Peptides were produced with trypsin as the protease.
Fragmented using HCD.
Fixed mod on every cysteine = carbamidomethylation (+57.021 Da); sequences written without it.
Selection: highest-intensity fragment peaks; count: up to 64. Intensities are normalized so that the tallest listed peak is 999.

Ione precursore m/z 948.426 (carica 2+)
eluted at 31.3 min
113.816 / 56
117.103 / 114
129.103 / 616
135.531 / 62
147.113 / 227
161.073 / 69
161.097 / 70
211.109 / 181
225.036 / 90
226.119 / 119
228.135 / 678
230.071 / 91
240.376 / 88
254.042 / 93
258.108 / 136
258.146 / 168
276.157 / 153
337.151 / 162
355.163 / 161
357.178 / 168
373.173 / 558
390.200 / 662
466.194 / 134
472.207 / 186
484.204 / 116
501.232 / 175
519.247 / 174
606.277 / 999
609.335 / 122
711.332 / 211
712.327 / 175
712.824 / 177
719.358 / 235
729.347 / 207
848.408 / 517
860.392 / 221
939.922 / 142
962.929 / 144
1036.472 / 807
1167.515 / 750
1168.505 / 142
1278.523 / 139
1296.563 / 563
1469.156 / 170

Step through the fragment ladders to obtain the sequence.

With a charge of 2+, the precursor at m/z 948.426 amounts to 1894.837 Da as a neutral molecule.

y ladder as read from the C-terminus, with water plus a proton (19.018) as the base:
y1 147.113: +128.095 = K
y2 276.157: +129.044 = tentatively E
y3 390.200: +114.043 = N
y4 519.247: +129.047 = E
y5 606.277: +87.030 = S
y6 719.358: +113.081 = L/I
y7 848.408: +129.050 = E
y9 1036.472: +188.064 = perhaps G + M, or S + T (order unknown)
y10 1167.515: +131.043 = M
y11 1296.563: +129.048 = E
The last y ion falls 599.28 short of MH+, which corresponds to a gap, left open

Reading from the N-terminal end, the b series starts at a proton (1.007):
b2 228.135: +227.128 = perhaps A + R, or L/I + N, or Q + V (order unknown)
b3 357.178: +129.043 = E
b4 472.207: +115.029 = D
b6 729.347: +257.140 = perhaps E + K, or R + T (order unknown)
b7 860.392: +131.045 = M

Between the cleavages of b 472.207 and y 1296.563, by the precursor mass: 128.08 = K

What the steps support is <227.128>EDKEM<188.064>ELSEN<129.044>K; they leave the rest open. Leu and Ile weigh the same, so both are written L.

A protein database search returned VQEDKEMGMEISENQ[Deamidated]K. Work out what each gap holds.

VQ weighs 227.127, for the gap of 227.128.
GM weighs 188.062, for the gap of 188.064.
Q[Deamidated] weighs 129.043, for the gap of 129.044.
The peptide's calculated mass is 1894.829 Da.

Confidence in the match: 0.98
Annotation: 606.277 y(5) | 1036.472 y(9) | 1167.515 y(10) | 228.135 b(2) | 390.200 y(3) | 129.103 y(1)-H2O | 1296.563 y(11) | 373.173 y(3)-NH3 | 848.408 y(7) | 719.358 y(6) | 147.113 y(1) | 860.392 b(7) | 711.332 b(6)-H2O | 729.347 b(6) | 472.207 b(4) | 211.109 b(2)-NH3 | 712.824 y(12)++ | 501.232 y(4)-H2O | 712.327 b(6)-NH3 | 519.247 y(4) | 258.146 y(2)-H2O | 357.178 b(3) | 276.157 y(2) | 939.922 precursor-NH3++ | 1278.523 y(11)-H2O